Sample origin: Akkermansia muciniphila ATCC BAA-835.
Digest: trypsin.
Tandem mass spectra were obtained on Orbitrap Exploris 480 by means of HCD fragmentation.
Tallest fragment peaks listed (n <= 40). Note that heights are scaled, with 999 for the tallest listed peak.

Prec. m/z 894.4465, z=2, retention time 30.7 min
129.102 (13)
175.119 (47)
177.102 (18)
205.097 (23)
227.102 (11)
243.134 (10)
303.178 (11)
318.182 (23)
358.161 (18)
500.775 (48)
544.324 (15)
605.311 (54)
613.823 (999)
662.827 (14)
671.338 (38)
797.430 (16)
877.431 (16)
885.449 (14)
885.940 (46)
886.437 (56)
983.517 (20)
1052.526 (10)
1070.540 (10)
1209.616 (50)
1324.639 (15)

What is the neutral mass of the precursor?
1786.878 Da, calculated as (m/z − 1.00728) × 2.

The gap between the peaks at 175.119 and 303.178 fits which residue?
The two peaks differ by 128.059; this matches glutamine (Q), residue mass 128.059.

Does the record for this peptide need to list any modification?
No reportable modification.

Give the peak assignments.
175.119 (y(1) +R); 303.178 (y(2) +Q); 544.324 (y(4) +LQ); 500.775 (y(7)++ +WNR); 613.823 (y(9)++ +PE); 671.338 (y(10)++ +D); 205.097 (b(2) +GF); 318.182 (b(3) +L); 797.430 (y(6)-NH3); 983.517 (y(7)-NH3); 1209.616 (y(9)-NH3); 605.311 (y(9)-NH3++); 1324.639 (y(10)-NH3); 662.827 (y(10)-NH3++); 177.102 (a(2)); 227.102 (int. PE); 243.134 (int. LE); 358.161 (int. LED)

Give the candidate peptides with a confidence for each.
1) GFLEDPEWNRLQQR (very high)

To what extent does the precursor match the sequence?
The expected m/z is 894.4448, making the error +1.9 ppm.

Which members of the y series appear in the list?
y1, y2, y4, y7, y9 and y10.

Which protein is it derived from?
Twitching motility protein (Amuc_0165, B2ULW5), residues 61 to 74.